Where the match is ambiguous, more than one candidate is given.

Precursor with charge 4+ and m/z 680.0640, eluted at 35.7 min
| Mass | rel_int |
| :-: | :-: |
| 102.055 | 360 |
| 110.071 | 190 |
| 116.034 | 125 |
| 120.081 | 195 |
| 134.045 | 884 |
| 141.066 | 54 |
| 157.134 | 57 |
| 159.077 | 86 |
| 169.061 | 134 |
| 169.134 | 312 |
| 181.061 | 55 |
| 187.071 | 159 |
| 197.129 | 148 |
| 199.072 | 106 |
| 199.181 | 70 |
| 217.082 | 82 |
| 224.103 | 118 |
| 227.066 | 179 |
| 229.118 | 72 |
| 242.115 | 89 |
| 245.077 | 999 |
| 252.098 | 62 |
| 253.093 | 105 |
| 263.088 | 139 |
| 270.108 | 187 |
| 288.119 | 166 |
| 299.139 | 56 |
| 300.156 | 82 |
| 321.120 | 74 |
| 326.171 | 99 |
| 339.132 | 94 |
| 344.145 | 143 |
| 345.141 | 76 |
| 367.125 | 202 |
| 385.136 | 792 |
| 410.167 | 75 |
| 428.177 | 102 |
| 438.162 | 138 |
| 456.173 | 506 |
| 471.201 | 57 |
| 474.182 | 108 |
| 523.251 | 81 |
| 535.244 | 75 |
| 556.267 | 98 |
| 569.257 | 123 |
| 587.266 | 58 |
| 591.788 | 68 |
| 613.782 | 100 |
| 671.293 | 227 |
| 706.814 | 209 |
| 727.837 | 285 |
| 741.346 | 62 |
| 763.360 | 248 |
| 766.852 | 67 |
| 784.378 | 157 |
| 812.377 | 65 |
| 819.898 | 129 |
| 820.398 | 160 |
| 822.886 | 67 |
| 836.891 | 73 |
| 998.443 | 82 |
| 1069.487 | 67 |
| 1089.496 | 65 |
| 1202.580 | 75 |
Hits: {"EGTDALLDDLGEAHHTLHDAFPVED": "good"}
Modifications: none
Molecular formula: C117H173N31O44
Theoretical neutral mass: 2716.2253 Da
Error: +0.6 ppm
Intensity explained: 63%
Annotated peaks: 245.077 = y2-H2O, 134.045 = y1, 385.136 = b4-H2O, 456.173 = b5-H2O, 102.055 = a1, 169.134 = PV-CO internal, 120.081 = imm. F, 110.071 = imm. H, 270.108 = b3-H2O, 288.119 = b3, 187.071 = b2, 197.129 = PV internal, 344.145 = y3-H2O, 263.088 = y2, 169.061 = b2-H2O, 116.034 = y1-H2O, 569.257 = b6-H2O, 474.182 = b5, 199.072 = TD-H2O internal, 253.093 = HD internal, 326.171 = PVE internal, 159.077 = a2, 217.082 = TD internal, 300.156 = DAL internal, 345.141 = GTDA internal, 229.118 = LD internal, 587.266 = b6, 471.201 = HDAF internal

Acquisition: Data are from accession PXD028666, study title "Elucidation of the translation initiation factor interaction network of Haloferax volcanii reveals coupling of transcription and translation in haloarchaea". Derived from Haloferax volcanii. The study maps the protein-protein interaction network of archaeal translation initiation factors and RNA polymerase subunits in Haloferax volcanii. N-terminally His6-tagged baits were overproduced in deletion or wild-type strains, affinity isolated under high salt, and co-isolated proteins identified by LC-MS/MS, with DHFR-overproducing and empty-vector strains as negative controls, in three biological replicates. Sample details: material: cytoplasmic extract, nickel affinity eluate; extract: His6-tag co-affinity isolation, tryptic digest. The proteins underwent trypsin digestion. The peptide ions were fragmented by HCD; the mass spectrometer was LTQ Orbitrap Velos.